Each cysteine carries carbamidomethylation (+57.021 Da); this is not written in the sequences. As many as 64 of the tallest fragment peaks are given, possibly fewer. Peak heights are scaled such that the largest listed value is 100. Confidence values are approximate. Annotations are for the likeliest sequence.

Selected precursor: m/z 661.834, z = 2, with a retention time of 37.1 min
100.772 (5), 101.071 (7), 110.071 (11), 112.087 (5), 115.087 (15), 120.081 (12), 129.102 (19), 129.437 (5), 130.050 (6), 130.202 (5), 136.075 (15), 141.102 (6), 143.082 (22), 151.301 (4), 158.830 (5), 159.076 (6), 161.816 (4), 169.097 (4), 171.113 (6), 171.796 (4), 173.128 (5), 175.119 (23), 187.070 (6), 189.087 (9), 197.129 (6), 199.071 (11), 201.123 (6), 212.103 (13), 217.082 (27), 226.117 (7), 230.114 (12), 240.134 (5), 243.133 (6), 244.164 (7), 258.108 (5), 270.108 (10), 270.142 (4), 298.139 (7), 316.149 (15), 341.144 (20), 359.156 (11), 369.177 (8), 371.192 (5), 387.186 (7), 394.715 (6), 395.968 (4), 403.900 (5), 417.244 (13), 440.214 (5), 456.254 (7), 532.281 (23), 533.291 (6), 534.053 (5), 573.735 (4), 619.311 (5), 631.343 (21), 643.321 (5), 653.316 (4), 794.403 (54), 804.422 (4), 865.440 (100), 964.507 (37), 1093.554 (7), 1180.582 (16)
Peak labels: 175.119 y1; 417.244 y3; 631.343 y5; 794.403 y6; 865.440 y7; 964.507 y8; 1093.554 y9; 1180.582 y10; 143.082 b2; 230.114 b3; 359.156 b4; 212.103 b3-18; 341.144 b4-18; 440.214 b5-18; 115.087 a2; 653.316 precursor-17^2; 159.076 int AS; 171.113 int VA; 189.087 int SE-28; 199.071 int SE-18; 217.082 int SE; 243.133 int LE; 298.139 int SEV-18; 316.149 int SEV; 387.186 int ASEV; 112.087 immonium R-17; 136.075 immonium Y
Putative peptide: AASEVAYVDLER (99%)
Calculated mass: 1321.6514 Da
Intensity explained: 66%
Bond coverage: 8 of 11
Organism: Mycobacterium tuberculosis
Neutral mass: 1321.653 Da
Stretches of unproven order: V8-D9, L10-E11

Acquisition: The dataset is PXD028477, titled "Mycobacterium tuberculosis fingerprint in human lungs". The study covers Homo sapiens and Mycobacterium tuberculosis H37Rv. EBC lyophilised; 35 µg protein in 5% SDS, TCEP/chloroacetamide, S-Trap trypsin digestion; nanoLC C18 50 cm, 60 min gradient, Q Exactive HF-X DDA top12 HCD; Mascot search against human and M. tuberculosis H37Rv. Enzyme used for proteolysis: trypsin. Spectra from Q Exactive HF-X.